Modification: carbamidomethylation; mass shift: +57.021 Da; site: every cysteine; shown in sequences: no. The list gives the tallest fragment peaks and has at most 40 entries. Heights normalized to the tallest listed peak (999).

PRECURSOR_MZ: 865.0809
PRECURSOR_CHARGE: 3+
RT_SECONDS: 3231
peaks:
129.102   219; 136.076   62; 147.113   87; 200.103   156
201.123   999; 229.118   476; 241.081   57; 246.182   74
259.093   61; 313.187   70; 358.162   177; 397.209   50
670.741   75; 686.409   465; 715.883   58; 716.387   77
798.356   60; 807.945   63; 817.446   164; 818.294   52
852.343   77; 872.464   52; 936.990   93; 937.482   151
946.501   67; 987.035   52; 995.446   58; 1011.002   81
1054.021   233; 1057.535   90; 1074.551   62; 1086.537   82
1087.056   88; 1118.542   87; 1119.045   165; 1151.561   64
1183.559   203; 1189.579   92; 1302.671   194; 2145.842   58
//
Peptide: DLEESM[+15.9949]EEALKLDQEMPLTEVK
Confidence in the match: almost certain, 99%
Other candidates: none
PTMs: oxidation on M6; Elemental formula: C109H181N25O43S2; Monoisotopic mass: 2592.2187 Da; Mass error: +0.9 ppm; Explained intensity: 76%; Cleavages seen: 15 of 21; Taxon: Homo sapiens; Measured neutral mass: 2592.221 Da; Order not shown by the fragments: D1-L2, S5-M6, A9-L10, P17-E20
Fragment annotation: 147.113 [y1] | 246.182 [y2] | 686.409 [y6] | 817.446 [y7] | 946.501 [y8] | 1074.551 [y9] | 1189.579 [y10] | 1302.671 [y11] | 715.883 [y12++] | 807.945 [y14++] | 872.464 [y15++] | 936.990 [y16++] | 1054.021 [y18++] | 1118.542 [y19++] | 229.118 [b2] | 358.162 [b3] | 129.102 [y1-H2O] | 1057.535 [y9-NH3] | 1086.537 [y19-CH4SO++] | 201.123 [a2] | 241.081 [internal EE-H2O] | 259.093 [internal EE] | 716.387 [y12++ isotope] | 1119.045 [y19++ isotope]

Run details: Species of origin: Homo sapiens. Digestion: trypsin. Ion dissociation was performed by HCD.